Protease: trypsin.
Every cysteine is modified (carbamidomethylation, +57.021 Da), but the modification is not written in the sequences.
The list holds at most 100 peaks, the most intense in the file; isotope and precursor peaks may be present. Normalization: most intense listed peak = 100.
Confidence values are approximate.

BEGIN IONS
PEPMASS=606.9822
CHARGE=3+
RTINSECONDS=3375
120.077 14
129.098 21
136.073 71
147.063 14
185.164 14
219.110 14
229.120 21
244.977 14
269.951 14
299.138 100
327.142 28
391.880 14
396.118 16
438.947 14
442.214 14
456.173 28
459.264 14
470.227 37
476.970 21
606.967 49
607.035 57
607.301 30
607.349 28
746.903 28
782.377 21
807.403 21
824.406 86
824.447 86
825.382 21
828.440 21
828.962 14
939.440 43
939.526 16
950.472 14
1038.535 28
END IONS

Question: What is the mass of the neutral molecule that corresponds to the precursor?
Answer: Computed: 1817.925 Da. Method: (m/z − 1.00728) × 3.

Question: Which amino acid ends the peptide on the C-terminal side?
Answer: R, that is, arginine.

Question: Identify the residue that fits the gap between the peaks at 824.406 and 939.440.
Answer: Between the peaks lies a gap of 115.034, matching aspartate (D), for which the residue mass is 115.027.

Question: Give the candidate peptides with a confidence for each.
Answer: YYEVILVDPMHNAVR
Probability: 99%
Also possible: none close

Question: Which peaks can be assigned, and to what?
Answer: 136.07: Imm-Y, 299.14: a2+, 456.17: b3+, 459.26: y4+, 470.23: y8++, 746.90: y13++, 807.40: y7-NH3+, 824.41: y7+, 828.44: y14++, 939.44: y8+, 1038.54: y9+

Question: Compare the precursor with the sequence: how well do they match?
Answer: Referenced to the computed m/z of 606.9784, the error is +6.2 ppm.